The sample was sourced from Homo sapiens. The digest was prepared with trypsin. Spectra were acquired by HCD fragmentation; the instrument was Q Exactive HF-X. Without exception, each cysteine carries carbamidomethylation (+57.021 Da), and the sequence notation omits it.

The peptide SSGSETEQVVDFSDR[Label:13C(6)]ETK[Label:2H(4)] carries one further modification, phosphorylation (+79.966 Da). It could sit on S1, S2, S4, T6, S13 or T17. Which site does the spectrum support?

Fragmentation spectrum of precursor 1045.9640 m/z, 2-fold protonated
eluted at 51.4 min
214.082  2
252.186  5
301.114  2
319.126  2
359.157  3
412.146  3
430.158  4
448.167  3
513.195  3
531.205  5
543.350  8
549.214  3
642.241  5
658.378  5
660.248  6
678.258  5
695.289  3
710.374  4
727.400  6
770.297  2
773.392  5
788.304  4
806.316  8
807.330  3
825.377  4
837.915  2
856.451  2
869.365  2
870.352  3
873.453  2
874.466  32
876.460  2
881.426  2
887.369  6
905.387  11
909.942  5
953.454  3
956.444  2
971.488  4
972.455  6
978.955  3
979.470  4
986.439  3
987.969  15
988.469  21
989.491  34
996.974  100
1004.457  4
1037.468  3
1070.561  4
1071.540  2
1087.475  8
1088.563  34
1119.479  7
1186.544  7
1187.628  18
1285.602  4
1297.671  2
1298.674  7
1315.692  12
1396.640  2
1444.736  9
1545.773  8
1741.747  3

The ions y2 at 252.186, y4 at 543.350 and y5 at 658.378 fit S13 and not T17. b8 at 806.316, b9 at 905.387 and y8 at 1087.475: consistent with S13, not with T6. It is S13, and not S4, that fits b8 at 806.316, b9 at 905.387 and y8 at 1087.475. The modification sits at S13, so the peptide is SSGSETEQVVDFS[Phospho]DR[Label:13C(6)]ETK[Label:2H(4)].

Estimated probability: 0.99
Fragment annotation:
mz,ion
996.974,parent-H3PO4^2
989.491,y8-H3PO4
1088.563,y9-H3PO4
874.466,y7-H3PO4
1187.628,y10-H3PO4
1315.692,y11-H3PO4
905.387,b9
1444.736,y12-H3PO4
806.316,b8
1545.773,y13-H3PO4
543.350,y4
1087.475,y8
1186.544,y9
1119.479,b11
660.248,b7-H2O
972.455,y7
887.369,b9-H2O
727.400,y6-H3PO4
678.258,b7
909.942,y16-H3PO4^2
658.378,y5
252.186,y2
531.205,b6-H2O
773.392,y13-H3PO4^2
825.377,y6
1285.602,y10
430.158,b5-H2O
788.304,b8-H2O
1004.457,b10
359.157,int. TEQ
549.214,b6
448.167,b5
986.439,b10-H2O
1741.747,b16-H3PO4
953.454,y17-H3PO4^2
319.126,b4
881.426,y15-H3PO4^2
301.114,b4-H2O
1396.640,y11-NH3
837.915,y14-H3PO4^2
214.082,b3-H2O